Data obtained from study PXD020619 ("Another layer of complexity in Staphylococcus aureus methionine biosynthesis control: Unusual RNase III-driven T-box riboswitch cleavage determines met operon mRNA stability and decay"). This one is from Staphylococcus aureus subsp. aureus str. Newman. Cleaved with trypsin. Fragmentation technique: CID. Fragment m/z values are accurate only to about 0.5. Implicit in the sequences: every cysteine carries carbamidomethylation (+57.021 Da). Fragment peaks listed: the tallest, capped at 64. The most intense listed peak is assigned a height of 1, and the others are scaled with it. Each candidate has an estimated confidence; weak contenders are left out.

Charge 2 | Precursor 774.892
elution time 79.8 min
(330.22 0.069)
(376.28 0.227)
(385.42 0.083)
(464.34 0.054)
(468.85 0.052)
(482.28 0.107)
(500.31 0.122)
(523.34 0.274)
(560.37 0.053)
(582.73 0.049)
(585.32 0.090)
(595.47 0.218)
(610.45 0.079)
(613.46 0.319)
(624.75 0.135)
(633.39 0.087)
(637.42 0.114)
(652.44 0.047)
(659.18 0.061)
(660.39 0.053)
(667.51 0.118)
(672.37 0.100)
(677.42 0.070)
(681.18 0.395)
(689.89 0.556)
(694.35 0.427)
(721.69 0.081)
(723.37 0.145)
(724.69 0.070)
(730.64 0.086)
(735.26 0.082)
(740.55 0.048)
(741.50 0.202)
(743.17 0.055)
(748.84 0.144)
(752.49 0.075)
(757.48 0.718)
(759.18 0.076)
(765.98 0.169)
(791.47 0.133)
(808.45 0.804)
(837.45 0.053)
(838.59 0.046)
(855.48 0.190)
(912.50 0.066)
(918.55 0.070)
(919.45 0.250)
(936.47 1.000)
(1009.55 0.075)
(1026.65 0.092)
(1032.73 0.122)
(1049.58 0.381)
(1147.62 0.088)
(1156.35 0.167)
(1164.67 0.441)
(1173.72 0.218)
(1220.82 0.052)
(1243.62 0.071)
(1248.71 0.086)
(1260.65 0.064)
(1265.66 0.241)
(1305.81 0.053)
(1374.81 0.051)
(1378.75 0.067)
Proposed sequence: AVLTDIQNGNFSNR (99%)
Modifications: none
Calculated mass: 1547.7692 Da
Share of listed intensity explained: 70%
Cleavages seen: 12 of 13
Taxon: Staphylococcus aureus
Precursor neutral mass: 1547.769 Da
Order not shown by the fragments: A1-V2
Fragment matches:
- 936.47: y8
- 808.45: y7
- 689.89: y12(2+)
- 1164.67: y10
- 694.35: y6
- 1049.58: y9
- 613.46: b6
- 523.34: y4
- 919.45: y8-NH3
- 1265.66: y11
- 376.28: y3
- 1173.72: b11
- 595.47: b6-H2O
- 741.50: b7
- 855.48: b8
- 765.98: parent-H2O(2+)
- 791.47: y7-NH3
- 500.31: b5
- 637.42: y5
- 482.28: b5-H2O
- 1026.65: b10
- 1147.62: y10-NH3
- 633.39: y11(2+)
- 730.64: y13-H2O(2+)
- 1248.71: y11-NH3
- 385.42: b4
- 1009.55: b10-NH3
- 1243.62: b12-NH3
- 677.42: y6-NH3
- 918.55: y8-H2O
- 1378.75: y12
- 912.50: b9
- 1260.65: b12
- 837.45: b8-H2O
- 468.85: y8(2+)
- 1374.81: b13